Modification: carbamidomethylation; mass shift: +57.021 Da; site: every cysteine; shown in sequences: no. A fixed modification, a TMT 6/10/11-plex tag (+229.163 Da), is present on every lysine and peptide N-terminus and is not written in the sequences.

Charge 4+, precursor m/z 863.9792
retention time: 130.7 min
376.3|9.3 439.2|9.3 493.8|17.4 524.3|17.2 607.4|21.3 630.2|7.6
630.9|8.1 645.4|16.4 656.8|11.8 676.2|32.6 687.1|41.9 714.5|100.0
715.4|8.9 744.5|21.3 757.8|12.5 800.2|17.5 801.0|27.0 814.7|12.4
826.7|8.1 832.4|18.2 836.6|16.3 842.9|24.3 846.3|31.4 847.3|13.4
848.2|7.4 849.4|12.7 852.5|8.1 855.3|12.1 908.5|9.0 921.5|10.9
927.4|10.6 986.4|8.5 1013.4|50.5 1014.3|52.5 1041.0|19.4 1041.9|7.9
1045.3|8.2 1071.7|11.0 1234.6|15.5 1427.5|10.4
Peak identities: 376.3 y1, 524.3 y7^2+, 687.1 y10^2+, 801.0 y12^2+, 921.5 y14^2+, 1013.4 y16^2+, 676.2 y16^3+, 1234.6 y20^2+, 986.4 b7, 493.8 b7^2+, 607.4 b9^2+, 656.8 b10^2+, 927.4 b15^2+, 1041.0 b17^2+, 714.5 b11^2+ or y17^3+, 744.5 y11^2+ or a5
ID: LRSVSVDLNVDPSLQIDIPDALSERDK - 90%
Molecular formula: C144[13C]8H256N38[15N]2O50; Precursor mass error: -1.5 ppm; Share of listed intensity explained: 55%; Backbone bonds with an ion: 9 of 26; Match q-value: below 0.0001; Order not shown by the fragments: L1-D7, L8-N9, P12-S13, L14-Q15, I16-D17, I18-D20, A21-D26

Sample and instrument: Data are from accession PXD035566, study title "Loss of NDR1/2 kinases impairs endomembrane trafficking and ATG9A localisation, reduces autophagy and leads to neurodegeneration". The origin of the sample is Mus musculus. Experimental condition: strain: C57BL/6J background; material: hippocampus; time: postnatal day 20; extract: total proteome (phospho-enrichment flow-through), high-pH reversed-phase fraction; tmt mix: 5 control and 5 Ndr1/2 double knockout hippocampi; fraction: high-pH fraction 4. Digest: trypsin. Instrument = Orbitrap Eclipse; fragmentation = CID. Fragment masses are of low resolution, good to about 0.5 m/z.